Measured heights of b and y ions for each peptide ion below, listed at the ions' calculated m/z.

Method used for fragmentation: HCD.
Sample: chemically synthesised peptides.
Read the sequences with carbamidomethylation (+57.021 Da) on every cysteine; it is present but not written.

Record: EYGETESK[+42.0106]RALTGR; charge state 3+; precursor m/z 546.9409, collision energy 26
293.1132:0.030 b2
333.1881:0.040 y3
337.2088:0.050 y6^2+
422.2616:0.040 y7^2+
446.2722:0.020 y4
465.7776:0.260 y8^2+
517.3093:0.010 y5
530.2989:0.310 y9^2+
580.8228:1.000 y10^2+
645.3441:0.140 y11^2+
673.8548:0.920 y12^2+
755.3864:0.050 y13^2+